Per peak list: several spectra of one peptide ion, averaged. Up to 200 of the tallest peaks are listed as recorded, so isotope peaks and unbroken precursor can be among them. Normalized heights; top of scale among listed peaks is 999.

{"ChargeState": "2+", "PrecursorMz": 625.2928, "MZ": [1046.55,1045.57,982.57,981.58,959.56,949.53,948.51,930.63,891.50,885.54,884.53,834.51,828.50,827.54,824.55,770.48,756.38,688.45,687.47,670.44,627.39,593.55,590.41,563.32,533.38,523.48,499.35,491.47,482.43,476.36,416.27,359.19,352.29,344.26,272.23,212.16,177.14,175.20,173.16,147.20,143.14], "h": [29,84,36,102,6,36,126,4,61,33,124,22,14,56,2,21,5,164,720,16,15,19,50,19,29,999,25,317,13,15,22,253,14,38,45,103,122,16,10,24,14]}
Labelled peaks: 175.20 is y1, 177.14 is a2, 272.23 is y2, 344.26 is y7(2+), 359.19 is b4, 416.27 is b5, 476.36 is y4, 523.48 is y11(2+), 533.38 is y5, 563.32 is b6, 590.41 is y6, 687.47 is y7, 688.45 is y7 M+1, 756.38 is b9-H2O, 834.51 is y8, 891.50 is y9, 948.51 is y10, 949.53 is y10 M+1, 1045.57 is y11, 1046.55 is y11 M+1
First choice: GFPGGM(ox)PGGGFPR [confident, 99%]
Modifications: oxidation on M6
Chemical formula: C56H80N16O15S
Share of listed intensity explained: 75%
Cleavages seen: 10 of 12
Order taken from the database: G1-F2, G10-F11

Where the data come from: This one is from Zea mays. Fragmentation method: HCD. Expect fragment mass errors of up to 0.5 m/z.